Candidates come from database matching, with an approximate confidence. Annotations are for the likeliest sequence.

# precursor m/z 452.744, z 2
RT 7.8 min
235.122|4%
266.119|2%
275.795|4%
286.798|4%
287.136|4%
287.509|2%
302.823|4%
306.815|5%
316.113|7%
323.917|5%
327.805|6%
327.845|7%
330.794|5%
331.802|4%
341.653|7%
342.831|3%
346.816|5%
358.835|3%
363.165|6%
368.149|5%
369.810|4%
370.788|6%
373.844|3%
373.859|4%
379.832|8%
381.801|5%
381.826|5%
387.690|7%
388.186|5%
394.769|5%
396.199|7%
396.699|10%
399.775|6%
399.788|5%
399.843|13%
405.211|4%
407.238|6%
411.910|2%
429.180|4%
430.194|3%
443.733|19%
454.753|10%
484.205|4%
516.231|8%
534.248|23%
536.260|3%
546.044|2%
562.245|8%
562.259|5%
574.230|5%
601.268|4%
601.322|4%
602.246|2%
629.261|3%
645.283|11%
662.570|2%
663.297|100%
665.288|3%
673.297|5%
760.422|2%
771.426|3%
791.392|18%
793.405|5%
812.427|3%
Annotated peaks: 287.14 is y2-NH3; 387.69 is y6-NH3^2; 388.19 is y3-NH3; 396.20 is y6^2; 405.21 is y3; 443.73 is precursor-H2O^2; 601.32 is b5; 645.28 is y5-H2O; 663.30 is y5; 791.39 is y6
Top hit: LKEETER (confident)
Chemical formula: C37H65N11O15
Matched intensity: 39%
Taxon: Caulobacter vibrioides
Measured neutral mass: 903.473 Da
Stretches of unproven order: E6-R7

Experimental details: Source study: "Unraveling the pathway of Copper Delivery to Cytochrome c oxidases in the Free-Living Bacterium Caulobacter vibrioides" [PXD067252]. Origin (species): Caulobacter vibrioides NA1000. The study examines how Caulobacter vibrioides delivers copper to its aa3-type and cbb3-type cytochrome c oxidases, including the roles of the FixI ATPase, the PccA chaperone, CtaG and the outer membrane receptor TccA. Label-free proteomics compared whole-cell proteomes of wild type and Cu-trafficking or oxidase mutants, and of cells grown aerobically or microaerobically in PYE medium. Sample details: strain: NA1000; material: whole cells. The protein sample was treated with trypsin for digestion. The spectra were recorded on timsTOF Pro.